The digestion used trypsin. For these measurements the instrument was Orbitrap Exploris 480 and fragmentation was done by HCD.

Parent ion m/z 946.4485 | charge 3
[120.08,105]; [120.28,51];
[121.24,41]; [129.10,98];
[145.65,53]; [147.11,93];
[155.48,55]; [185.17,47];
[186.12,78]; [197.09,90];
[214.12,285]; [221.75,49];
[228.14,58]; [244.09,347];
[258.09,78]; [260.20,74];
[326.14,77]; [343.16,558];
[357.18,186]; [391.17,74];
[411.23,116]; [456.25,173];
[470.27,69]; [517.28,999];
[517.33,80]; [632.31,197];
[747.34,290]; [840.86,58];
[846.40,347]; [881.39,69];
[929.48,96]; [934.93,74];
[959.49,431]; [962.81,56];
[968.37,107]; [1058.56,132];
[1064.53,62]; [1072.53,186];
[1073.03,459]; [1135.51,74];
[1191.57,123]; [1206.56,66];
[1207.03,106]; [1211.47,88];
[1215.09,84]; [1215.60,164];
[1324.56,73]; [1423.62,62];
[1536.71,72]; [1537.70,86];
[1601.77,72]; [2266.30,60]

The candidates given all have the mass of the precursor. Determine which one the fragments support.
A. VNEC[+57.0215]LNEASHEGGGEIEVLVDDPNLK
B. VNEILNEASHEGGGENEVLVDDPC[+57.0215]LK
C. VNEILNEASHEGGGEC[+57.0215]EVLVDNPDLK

B, sequence VNEILNEASHEGGGENEVLVDDPC[+57.0215]LK.

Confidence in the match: secure, 99%
Ion assignments: 517.28 y4; 343.16 b3; 959.49 y8; 846.40 y7; 244.09 int(NE); 747.34 y6; 214.12 b2; 632.31 y5; 357.18 int(NEI); 456.25 b4; 1058.56 y9; 1191.57 y22++; 129.10 y1-H2O; 147.11 y1; 197.09 b2-NH3; 258.09 int(PC[+57.0215]); 186.12 a2; 326.14 b3-NH3; 260.20 y2; 1601.77 y15; 1536.71 b15; 470.27 int(NEIL); 881.39 b17-H2O++; 228.14 int(LN)